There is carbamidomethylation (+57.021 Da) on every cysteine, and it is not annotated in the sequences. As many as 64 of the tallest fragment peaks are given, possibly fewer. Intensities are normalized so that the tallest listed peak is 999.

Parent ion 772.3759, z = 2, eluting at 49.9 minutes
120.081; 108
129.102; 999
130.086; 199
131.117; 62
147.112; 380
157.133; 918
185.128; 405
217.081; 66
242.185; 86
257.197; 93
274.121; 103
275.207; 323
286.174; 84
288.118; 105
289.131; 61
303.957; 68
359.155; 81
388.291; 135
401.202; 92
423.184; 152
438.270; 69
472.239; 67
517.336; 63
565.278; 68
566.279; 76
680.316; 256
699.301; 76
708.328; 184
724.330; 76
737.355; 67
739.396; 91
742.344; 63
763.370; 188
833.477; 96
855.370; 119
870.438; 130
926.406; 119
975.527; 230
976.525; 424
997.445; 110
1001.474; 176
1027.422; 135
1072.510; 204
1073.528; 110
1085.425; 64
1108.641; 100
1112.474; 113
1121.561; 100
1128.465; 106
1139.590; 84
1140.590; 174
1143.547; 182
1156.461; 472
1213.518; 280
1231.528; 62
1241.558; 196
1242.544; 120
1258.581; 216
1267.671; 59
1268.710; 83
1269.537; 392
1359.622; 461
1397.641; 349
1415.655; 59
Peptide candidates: {"AITDAAMMAEELKK with a sodium ion in place of a proton (+21.982 Da) (unlocalised)": "90%"}
Precursor neutral mass: 1542.737 Da
Peak labels:
129.102,y(1)-H2O+
130.086,y(1)-NH3+
147.112,y(1)+
157.133,a(2)+
185.128,b(2)+
217.081,internal-TD
242.185,internal-LK
257.197,y(2)-H2O+
274.121,internal-AAM
275.207,y(2)+
286.174,b(3)+
288.118,internal-TDA
359.155,internal-TDAA
388.291,y(3)+
401.202,b(4)+
472.239,b(5)+
517.336,y(4)+
680.316,y(12)++
739.396,y(6)+
763.370,p-H2O++
870.438,y(7)+
1001.474,y(8)+
1027.422,b(10)+
1072.510,y(9)+
1128.465,a(11)+
1143.547,y(10)+
1156.461,b(11)+
1241.558,y(11)-NH3+
1258.581,y(11)+
1269.537,b(12)+
1359.622,y(12)+
1397.641,b(13)+

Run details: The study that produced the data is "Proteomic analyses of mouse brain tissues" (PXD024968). The analysed material came from Mus musculus. Proteolysis was carried out with trypsin. The mass spectrometer used was Q Exactive HF, with HCD as the fragmentation method.